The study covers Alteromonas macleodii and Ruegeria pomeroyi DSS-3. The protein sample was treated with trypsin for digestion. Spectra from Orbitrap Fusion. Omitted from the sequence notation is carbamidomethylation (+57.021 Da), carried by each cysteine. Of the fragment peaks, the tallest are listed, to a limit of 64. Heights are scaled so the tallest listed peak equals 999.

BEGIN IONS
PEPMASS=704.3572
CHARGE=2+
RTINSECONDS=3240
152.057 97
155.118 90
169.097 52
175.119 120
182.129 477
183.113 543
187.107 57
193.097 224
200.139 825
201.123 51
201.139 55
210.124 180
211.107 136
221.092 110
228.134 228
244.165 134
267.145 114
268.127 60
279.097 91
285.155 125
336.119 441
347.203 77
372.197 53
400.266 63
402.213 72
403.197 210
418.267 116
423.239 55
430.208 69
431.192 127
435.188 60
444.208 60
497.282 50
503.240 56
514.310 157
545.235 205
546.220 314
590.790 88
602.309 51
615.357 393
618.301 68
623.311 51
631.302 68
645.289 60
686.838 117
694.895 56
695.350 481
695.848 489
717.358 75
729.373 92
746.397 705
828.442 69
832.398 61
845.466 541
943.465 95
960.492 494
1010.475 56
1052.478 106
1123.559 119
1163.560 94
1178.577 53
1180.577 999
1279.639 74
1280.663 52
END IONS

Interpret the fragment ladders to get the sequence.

From precursor m/z 704.3572 and charge 2+, the neutral mass comes to 1406.700 Da.

Stepping through the y ions from the C-terminus, beginning from water plus a proton (19.018):
y2 244.165: +225.147 = perhaps K + P (order unknown)
y3 400.266: +156.101 = R
y4 514.310: +114.044 = N
y5 615.357: +101.047 = T
y6 746.397: +131.040 = M
y7 845.466: +99.069 = V
y8 960.492: +115.026 = D
y9 1123.559: +163.067 = Y
y10 1180.577: +57.018 = G
y11 1279.639: +99.062 = V
Last y ion to MH+: 128.07 = Q

b ladder (N-terminus first), start = proton (1.007):
b2 228.134: +227.127 = perhaps A + R, or L/I + N, or Q + V (order unknown)
b3 285.155: +57.021 = G

These singly charged ions give only part of the sequence: QVGYDVMTNR[225.147].

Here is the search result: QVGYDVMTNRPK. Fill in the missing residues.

225.147: PK, 225.148 by calculation
The peptide's calculated mass is 1406.698 Da.

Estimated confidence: 99%
Assigned peaks: y10+ 1180.577 | a2+ 200.139 | y6+ 746.397 | y7+ 845.466 | y8+ 960.492 | parent-NH3++ 695.848 | parent-H2O++ 695.350 | GYD internal 336.119 | y5+ 615.357 | b5-NH3+ 546.220 | b2+ 228.134 | GY-CO internal 193.097 | b5-H2O+ 545.235 | b2-H2O+ 210.124 | y4+ 514.310 | b2-NH3+ 211.107 | y2+ 244.165 | b4-NH3+ 431.192 | b3+ 285.155 | y9+ 1123.559 | b3-H2O+ 267.145 | GY internal 221.092 | y8-NH3+ 943.465 | y10-NH3+ 1163.560 | y6-NH3+ 729.373 | YD internal 279.097 | y10++ 590.790 | y11+ 1279.639 | y7-NH3+ 828.442 | b4-H2O+ 430.208 | b11++ 631.302 | y3+ 400.266 | VGYD internal 435.188 | b6-NH3+ 645.289 | b3-NH3+ 268.127 | MTNR internal 503.240 | y7++ 423.239 | TNR internal 372.197 | y4-NH3+ 497.282